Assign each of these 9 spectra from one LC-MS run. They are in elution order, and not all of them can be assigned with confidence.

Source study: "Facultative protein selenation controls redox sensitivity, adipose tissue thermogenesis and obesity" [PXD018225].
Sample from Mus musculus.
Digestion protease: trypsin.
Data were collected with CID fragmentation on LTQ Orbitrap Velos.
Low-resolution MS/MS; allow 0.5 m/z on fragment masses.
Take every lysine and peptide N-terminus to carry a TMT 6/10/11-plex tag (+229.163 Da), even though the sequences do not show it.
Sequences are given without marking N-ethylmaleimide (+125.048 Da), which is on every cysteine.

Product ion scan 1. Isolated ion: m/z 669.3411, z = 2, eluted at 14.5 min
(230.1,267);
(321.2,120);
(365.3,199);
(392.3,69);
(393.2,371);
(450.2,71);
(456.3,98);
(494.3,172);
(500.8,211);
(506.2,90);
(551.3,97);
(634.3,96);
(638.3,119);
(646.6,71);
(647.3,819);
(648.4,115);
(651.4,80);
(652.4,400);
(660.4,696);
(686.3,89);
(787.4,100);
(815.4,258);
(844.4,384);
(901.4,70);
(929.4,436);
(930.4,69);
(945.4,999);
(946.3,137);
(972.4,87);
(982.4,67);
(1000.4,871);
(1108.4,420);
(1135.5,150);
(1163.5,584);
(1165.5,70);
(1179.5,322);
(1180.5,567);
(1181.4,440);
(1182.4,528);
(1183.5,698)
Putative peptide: YTGTYNAYR - secure
Peak labels:
686.3 y(5)
787.4 y(6)
844.4 y(7)
945.4 y(8)
393.2 b(1)
494.3 b(2)
551.3 b(3)
652.4 b(4)
815.4 b(5)
929.4 b(6)
1000.4 b(7)
1163.5 b(8)
321.2 y(2)-NH3
392.3 y(3)-NH3
506.2 y(4)-NH3
634.3 b(4)-H2O
982.4 b(7)-H2O
365.3 a(1)
901.4 a(6)
972.4 a(7)
660.4 p-H2O^2+
930.4 b(6) isotope
946.3 y(8) isotope

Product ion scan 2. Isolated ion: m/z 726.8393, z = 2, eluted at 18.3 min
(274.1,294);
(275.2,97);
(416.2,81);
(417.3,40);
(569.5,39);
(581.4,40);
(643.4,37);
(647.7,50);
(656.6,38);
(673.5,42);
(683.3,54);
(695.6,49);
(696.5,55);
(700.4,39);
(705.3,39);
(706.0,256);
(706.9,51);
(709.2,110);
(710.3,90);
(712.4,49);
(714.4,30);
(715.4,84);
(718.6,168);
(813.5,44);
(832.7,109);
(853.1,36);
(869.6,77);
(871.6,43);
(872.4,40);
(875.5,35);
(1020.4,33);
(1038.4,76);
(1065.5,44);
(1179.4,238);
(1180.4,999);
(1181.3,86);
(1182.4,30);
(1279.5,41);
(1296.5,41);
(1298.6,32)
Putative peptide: ADQCYEDVR - probable
Peak labels:
274.1 y(2)
416.2 b(2)
1179.4 b(7)
1020.4 y(7)-NH3

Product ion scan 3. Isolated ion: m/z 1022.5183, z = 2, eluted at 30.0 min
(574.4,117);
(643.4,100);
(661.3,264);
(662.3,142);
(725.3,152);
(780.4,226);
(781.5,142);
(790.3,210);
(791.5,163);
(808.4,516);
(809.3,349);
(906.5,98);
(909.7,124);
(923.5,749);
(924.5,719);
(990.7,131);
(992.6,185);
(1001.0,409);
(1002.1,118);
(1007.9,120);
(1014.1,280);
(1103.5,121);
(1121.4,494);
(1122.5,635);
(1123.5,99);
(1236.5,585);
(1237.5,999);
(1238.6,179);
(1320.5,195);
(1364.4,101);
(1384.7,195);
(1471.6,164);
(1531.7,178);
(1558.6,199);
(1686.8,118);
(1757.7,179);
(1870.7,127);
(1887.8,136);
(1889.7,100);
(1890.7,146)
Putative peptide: EQSSFPSEPTPNPELR - probable
Peak labels:
725.3 y(6)
923.5 y(8)
1236.5 y(11)
574.4 b(3)
661.3 b(4)
808.4 b(5)
992.6 b(7)
1121.4 b(8)
1122.5 y(10)-NH3
643.4 b(4)-H2O
790.3 b(5)-H2O
1103.5 b(8)-H2O
780.4 a(5)
662.3 b(4) isotope
809.3 b(5) isotope
1123.5 y(10)-NH3 isotope

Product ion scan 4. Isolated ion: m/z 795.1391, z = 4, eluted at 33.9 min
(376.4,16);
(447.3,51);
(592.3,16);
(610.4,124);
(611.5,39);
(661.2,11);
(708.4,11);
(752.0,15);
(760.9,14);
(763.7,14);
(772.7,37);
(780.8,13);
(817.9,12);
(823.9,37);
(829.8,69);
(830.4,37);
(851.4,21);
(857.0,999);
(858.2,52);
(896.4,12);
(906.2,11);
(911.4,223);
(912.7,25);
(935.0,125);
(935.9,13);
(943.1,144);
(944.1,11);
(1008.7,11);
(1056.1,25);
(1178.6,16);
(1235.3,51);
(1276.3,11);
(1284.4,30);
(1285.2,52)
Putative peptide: QREPTMQWQEDPEPEDENVYAK - probable
Peak labels:
447.3 y(2)
610.4 y(3)
772.7 b(10)^2+
829.8 b(11)^2+
943.1 b(13)^2+
1056.1 b(15)^2+
1235.3 b(18)^2+
1284.4 b(19)^2+
857.0 b(19)^3+
611.5 y(3) isotope

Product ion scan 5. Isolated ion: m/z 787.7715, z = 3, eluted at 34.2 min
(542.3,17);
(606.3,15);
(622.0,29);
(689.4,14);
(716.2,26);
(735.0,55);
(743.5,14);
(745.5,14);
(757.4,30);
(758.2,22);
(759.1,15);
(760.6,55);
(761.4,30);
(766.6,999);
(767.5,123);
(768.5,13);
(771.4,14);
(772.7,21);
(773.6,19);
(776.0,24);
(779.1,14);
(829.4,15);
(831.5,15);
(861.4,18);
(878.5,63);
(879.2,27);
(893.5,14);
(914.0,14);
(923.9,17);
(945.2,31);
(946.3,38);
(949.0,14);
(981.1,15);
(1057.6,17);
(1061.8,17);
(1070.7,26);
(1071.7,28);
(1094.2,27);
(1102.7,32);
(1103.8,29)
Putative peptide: GM[Oxidation]GDSTVPEQQKVELLR - probable
Peak labels:
622.0 y(8)^2+
735.0 y(10)^2+
878.5 y(13)^2+
1094.2 b(16)^2+

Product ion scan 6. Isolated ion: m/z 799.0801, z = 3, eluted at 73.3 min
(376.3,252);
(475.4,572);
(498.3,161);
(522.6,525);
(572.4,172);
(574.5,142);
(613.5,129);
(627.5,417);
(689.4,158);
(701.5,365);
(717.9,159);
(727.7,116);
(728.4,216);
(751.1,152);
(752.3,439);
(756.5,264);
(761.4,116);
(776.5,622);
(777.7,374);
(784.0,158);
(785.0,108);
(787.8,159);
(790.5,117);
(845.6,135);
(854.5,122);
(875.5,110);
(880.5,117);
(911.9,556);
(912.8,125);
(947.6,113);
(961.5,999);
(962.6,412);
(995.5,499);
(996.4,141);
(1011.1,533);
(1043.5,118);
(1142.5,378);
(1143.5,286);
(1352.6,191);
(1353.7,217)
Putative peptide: GSHM[Oxidation]GTVQPIPCLLSMPTR - uncertain
Peak labels:
1142.5 y(9)
1352.6 y(11)
1043.5 b(8)
522.6 b(8)^2+
627.5 b(10)^2+
1143.5 y(9) isotope

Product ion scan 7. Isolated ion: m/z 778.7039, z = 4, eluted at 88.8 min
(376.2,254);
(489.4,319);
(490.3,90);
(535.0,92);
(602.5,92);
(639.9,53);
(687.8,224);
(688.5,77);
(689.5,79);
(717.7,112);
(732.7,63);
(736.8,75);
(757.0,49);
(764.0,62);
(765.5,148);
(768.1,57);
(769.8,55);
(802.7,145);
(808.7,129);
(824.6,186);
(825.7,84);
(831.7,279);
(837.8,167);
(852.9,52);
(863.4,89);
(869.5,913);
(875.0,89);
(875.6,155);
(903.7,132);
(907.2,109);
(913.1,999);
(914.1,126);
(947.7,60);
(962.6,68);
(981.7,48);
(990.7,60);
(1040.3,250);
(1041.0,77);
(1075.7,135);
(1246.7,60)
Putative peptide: EVANAVVRPLGQALGTSSVAGSESLLK - secure
Peak labels:
376.2 y(1)
489.4 y(2)
602.5 y(3)
689.5 y(4)
962.6 y(7)
535.0 b(8)^2+
639.9 b(10)^2+
768.1 b(13)^2+
824.6 b(14)^2+
852.9 b(15)^2+
903.7 b(16)^2+
990.7 b(18)^2+
1040.3 b(19)^2+
1075.7 b(20)^2+
981.7 b(18)-H2O^2+
1246.7 b(24)-H2O^2+
490.3 y(2) isotope

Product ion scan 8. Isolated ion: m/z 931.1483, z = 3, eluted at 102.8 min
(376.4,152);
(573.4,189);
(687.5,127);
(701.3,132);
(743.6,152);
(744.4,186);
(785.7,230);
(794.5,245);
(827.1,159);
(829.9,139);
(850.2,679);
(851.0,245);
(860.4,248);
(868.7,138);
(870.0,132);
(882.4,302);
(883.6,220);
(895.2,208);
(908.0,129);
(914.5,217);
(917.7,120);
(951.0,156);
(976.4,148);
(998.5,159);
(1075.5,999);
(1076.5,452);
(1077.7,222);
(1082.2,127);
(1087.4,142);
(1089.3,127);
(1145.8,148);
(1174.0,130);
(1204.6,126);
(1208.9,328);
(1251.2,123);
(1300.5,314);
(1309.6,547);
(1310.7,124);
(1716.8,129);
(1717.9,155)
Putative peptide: VASGQALAAFCLTEPSSGSDVASIR - uncertain
Peak labels:
1075.5 y(11)
1204.6 y(12)
743.6 b(6)
998.5 b(9)
1145.8 b(10)
687.5 b(11)^2+
794.5 b(13)^2+
1716.8 b(14)
951.0 b(16)^2+
1174.0 b(21)^2+
1208.9 b(22)^2+
1309.6 b(24)^2+
785.7 b(13)-H2O^2+
850.2 b(14)-H2O^2+
1300.5 b(24)-H2O^2+
1076.5 y(11) isotope
1717.9 b(14) isotope

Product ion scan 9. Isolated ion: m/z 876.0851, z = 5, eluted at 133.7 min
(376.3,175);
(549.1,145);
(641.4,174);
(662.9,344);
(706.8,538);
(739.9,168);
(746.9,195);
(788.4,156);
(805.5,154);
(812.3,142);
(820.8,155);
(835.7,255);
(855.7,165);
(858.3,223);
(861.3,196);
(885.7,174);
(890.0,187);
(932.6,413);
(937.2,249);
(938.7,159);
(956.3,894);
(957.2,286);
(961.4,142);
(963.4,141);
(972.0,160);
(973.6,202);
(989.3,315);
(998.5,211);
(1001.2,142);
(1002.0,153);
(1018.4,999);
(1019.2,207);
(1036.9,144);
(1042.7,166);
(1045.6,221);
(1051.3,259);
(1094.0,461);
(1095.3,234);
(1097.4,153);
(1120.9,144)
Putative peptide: LEIGQDLVQVSVAQYADTVKPEFYLNSYTNKR - probable
Peak labels:
835.7 y(17)^3+
890.0 y(18)^3+
932.6 y(19)^3+
956.3 y(20)^3+
989.3 y(21)^3+
1018.4 y(22)^3+
1094.0 y(24)^3+
998.5 b(7)
662.9 b(10)^2+